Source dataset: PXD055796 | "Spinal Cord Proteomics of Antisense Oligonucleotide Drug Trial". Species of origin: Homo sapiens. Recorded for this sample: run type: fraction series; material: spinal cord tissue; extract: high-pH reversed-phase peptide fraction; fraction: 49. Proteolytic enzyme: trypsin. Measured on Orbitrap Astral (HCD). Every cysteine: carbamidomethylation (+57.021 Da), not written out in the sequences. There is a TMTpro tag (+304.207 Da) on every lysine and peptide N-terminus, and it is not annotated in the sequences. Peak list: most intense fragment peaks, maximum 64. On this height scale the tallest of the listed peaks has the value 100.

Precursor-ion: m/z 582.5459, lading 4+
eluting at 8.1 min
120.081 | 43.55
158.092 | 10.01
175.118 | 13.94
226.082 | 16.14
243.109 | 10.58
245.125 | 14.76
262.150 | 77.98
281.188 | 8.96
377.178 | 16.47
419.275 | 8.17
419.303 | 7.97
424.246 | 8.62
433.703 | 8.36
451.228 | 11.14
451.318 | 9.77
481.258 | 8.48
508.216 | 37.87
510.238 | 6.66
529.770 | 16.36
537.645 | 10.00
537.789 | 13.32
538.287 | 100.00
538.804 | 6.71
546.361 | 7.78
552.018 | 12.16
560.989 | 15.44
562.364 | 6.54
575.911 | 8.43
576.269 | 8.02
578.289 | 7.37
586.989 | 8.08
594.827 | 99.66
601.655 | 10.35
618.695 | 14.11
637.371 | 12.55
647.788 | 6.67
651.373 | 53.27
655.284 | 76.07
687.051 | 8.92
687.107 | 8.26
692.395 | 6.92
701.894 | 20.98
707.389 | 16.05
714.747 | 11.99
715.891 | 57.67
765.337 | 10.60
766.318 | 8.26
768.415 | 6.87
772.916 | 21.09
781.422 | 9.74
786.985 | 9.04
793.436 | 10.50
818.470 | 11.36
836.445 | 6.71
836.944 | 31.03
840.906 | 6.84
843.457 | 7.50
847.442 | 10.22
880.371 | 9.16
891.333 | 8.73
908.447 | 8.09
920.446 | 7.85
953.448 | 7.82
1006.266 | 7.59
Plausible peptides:
* EQIREDILENQFMDSR: 99%
Modified residues: only the fixed ones
Calculated mass: 2326.1548 Da
Error: -0.1 ppm
Cleavages seen: 10 of 15
From protein: Glutathione S-transferase Mu 2 (GSTM2, P28161)
Position in protein: 93-108
Taxon: Homo sapiens
Precursor neutral mass: 2326.154 Da
Stretches of unproven order: E1-D6
Interpreted peaks:
* 538.287 = b6²⁺
* 594.827 = b7²⁺
* 262.150 = y2
* 655.284 = y5
* 715.891 = b9²⁺
* 651.373 = b8²⁺
* 120.081 = Imm-F
* 508.216 = y4
* 836.944 = b11²⁺
* 772.916 = b10²⁺
* 377.178 = y3
* 529.770 = b6-NH3²⁺
* 707.389 = b9-NH3²⁺
* 245.125 = y2-NH3
* 175.118 = y1
* 765.337 = y6-H2O
* 243.109 = int. NQ
* 158.092 = y1-NH3
* 880.371 = y7-NH3
* 766.318 = y6-NH3
* 578.289 = precursor-NH3⁴⁺